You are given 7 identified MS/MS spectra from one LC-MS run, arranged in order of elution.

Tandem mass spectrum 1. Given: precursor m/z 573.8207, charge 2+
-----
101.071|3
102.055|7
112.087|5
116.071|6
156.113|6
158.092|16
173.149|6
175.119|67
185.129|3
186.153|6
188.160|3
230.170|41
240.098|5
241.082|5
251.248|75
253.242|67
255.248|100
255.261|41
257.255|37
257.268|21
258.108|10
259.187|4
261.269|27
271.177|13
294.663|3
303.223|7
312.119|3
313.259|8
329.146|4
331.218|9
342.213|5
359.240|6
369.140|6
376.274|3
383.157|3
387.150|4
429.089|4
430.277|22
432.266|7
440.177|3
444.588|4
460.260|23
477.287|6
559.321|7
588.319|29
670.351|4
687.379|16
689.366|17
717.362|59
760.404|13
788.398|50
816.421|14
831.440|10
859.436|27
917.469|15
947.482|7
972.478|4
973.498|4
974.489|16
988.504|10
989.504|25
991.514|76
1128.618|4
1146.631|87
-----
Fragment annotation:
y1: 175.119
y3: 359.240
y4: 430.277
y5: 559.321
y6: 687.379
y7: 816.421
b1: 331.218
b2: 460.260
b3: 588.319
b4: 717.362
b5: 788.398
b6: 859.436
y1-NH3: 158.092
y2-NH3: 271.177
y3-NH3: 342.213
y6-NH3: 670.351
a1: 303.223
a2: 432.266
a4: 689.366
a5: 760.404
a6: 831.440
p: 1146.631
QEA internal: 329.146
EQE-H2O internal: 369.140
EQE internal: 387.150
imm Q: 101.071
imm E: 102.055
imm R-NH3: 112.087
whole tag: 230.170
Call: [TMT6plex]-TEQEAALR, probability 0.99

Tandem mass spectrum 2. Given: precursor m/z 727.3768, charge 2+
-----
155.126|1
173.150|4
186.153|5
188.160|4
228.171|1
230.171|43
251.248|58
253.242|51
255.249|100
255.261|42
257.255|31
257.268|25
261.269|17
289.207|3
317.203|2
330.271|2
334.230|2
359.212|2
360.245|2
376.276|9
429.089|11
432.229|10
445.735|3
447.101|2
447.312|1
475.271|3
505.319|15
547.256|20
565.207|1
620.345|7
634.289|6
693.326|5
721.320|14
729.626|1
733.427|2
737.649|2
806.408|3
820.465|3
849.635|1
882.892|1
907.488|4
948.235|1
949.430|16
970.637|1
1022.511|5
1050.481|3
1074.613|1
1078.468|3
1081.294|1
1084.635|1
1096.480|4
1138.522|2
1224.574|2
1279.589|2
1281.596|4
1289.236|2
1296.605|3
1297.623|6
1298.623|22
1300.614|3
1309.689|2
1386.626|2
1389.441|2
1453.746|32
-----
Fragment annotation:
y1: 376.276
y2: 505.319
y3: 620.345
y4: 733.427
y5: 820.465
y6: 907.488
y7: 1022.511
b1: 317.203
b2: 432.229
b3: 547.256
b4: 634.289
b5: 721.320
b7: 949.430
b8: 1078.468
y6-NH3^2: 445.735
a1: 289.207
a5: 693.326
a8: 1050.481
p: 1453.746
whole tag: 230.171
Call: [TMT6plex]-SDDSSIDEK[TMT6plex], probability 0.99

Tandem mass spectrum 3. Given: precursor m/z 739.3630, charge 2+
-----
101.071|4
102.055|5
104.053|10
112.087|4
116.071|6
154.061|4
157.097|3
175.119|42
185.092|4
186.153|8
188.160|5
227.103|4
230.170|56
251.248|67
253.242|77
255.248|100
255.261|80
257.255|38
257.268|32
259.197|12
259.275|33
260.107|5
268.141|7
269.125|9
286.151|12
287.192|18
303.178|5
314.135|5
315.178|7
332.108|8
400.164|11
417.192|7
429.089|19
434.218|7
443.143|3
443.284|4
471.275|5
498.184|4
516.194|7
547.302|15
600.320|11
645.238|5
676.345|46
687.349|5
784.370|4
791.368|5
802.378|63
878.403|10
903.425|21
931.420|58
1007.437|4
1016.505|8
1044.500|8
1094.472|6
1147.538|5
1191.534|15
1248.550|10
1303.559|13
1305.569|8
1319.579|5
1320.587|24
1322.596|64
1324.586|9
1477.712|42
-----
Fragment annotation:
y1: 175.119
y2: 303.178
y3: 434.218
y4: 547.302
y5: 676.345
y6: 791.368
y7: 878.403
y9: 1094.472
y10: 1191.534
b1: 287.192
b3: 471.275
b4: 600.320
b5: 687.349
b6: 802.378
b7: 931.420
b8: 1044.500
y2-NH3: 286.151
y3-NH3: 417.192
b6-H2O: 784.370
a1: 259.197
a3: 443.284
a7: 903.425
a8: 1016.505
p: 1477.712
PSE internal: 314.135
ESD internal: 332.108
PSESD internal: 516.194
PSESDE internal: 645.238
imm Q: 101.071
imm E: 102.055
imm M: 104.053
imm R-NH3: 112.087
whole tag: 230.170
Call: [TMT6plex]-GPSESDELMQR, probability 0.99

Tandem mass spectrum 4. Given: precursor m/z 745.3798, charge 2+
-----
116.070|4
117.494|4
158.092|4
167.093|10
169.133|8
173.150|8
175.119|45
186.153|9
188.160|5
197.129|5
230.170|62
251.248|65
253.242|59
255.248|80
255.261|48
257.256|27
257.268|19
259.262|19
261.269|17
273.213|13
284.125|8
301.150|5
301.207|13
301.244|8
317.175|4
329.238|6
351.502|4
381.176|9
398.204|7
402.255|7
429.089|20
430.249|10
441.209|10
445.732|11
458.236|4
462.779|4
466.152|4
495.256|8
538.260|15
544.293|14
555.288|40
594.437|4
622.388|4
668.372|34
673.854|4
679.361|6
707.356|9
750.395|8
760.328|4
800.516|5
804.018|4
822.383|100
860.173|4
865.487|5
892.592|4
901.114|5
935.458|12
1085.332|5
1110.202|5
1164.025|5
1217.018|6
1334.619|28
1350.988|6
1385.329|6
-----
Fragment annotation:
y1: 175.119
y4: 458.236
y5: 555.288
y6: 668.372
b1: 301.207
b2: 430.249
b3: 544.293
b4: 707.356
b5: 822.383
y1-NH3: 158.092
y4-NH3: 441.209
y5-NH3: 538.260
a1: 273.213
a2: 402.255
a4: 679.361
PAD internal: 284.125
PPAD internal: 381.176
whole tag: 230.170
Call: [TMT6plex]-AENYDIPPADR, probability 0.99

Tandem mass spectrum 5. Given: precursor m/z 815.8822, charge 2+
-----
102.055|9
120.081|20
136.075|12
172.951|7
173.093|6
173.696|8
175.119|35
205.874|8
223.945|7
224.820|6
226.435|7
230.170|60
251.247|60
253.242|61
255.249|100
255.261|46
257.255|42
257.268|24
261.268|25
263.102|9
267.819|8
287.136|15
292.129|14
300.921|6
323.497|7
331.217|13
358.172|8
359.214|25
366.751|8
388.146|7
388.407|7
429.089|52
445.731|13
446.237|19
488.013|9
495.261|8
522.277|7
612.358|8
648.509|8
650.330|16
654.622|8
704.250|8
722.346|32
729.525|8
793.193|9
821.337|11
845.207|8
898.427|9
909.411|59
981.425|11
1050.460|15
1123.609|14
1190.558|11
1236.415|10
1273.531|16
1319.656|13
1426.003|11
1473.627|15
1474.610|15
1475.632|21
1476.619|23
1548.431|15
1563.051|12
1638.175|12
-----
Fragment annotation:
y1: 175.119
y4: 446.237
y6: 722.346
y9: 981.425
b1: 359.214
b2: 522.277
b3: 650.330
b6: 909.411
y2-NH3: 287.136
y3-NH3: 358.172
a1: 331.217
QSGD internal: 388.146
imm E: 102.055
imm F: 120.081
imm Y: 136.075
whole tag: 230.170
Call: [TMT6plex]-EYQSGDFEAAER, probability 0.99

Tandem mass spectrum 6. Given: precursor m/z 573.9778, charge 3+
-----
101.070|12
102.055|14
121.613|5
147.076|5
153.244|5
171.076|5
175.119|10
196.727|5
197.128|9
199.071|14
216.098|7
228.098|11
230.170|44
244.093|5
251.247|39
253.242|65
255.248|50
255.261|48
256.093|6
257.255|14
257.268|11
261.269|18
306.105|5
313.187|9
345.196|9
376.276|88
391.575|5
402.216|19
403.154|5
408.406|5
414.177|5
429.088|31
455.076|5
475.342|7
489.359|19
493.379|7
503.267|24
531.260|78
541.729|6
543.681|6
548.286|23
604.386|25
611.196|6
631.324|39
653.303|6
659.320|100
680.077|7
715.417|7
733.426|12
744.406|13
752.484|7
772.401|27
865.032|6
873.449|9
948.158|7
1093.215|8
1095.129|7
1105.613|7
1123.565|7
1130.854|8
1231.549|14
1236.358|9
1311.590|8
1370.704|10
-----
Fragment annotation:
y1: 376.276
y2: 489.359
y3: 604.386
y4: 733.426
b1: 345.196
b2: 402.216
b3: 531.260
b4: 659.320
b5: 772.401
b6: 873.449
b9: 1231.549
y4-H2O: 715.417
a3: 503.267
a4: 631.324
a5: 744.406
imm Q: 101.070
imm E: 102.055
whole tag: 230.170
Call: [TMT6plex]-DGEQLTNEDIK[TMT6plex], probability 0.99

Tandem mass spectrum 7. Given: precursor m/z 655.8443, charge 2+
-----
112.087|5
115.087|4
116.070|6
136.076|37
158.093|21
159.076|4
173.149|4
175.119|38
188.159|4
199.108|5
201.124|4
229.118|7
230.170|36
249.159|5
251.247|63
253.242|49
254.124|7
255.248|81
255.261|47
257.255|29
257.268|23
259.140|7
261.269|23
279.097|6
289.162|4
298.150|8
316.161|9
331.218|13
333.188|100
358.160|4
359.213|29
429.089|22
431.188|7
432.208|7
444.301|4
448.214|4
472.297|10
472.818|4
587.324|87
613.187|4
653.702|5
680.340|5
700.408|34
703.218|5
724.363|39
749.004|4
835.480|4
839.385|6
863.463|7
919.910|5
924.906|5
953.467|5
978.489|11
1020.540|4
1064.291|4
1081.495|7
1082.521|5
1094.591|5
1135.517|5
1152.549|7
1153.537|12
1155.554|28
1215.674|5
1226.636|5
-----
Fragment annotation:
y1: 175.119
y3: 333.188
y4: 448.214
y6: 724.363
y7: 839.385
b1: 359.213
b2: 472.297
b3: 587.324
b4: 700.408
b5: 863.463
b6: 978.489
y1-NH3: 158.093
y2-NH3: 259.140
y3-NH3: 316.161
y4-NH3: 431.188
a1: 331.218
a2: 444.301
a5: 835.480
GT internal: 159.076
LD-CO internal: 201.124
LD internal: 229.118
YD internal: 279.097
imm R-NH3: 112.087
imm Y: 136.076
whole tag: 230.170
Call: [TMT6plex]-ELDLYDGTR, probability 0.99

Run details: Sample from Cyprinodon variegatus. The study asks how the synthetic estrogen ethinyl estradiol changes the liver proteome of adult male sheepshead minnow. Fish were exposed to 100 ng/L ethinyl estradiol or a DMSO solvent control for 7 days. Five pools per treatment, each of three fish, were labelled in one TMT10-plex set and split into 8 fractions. Recorded for this sample: run type: fraction series; material: liver; sex: male; TMT mix: 5 ethinyl estradiol 100 ng/L pools and 5 solvent control (DMSO) pools; time: 7 days exposure. Digestion enzyme: trypsin. For these measurements the instrument was LTQ Orbitrap Elite.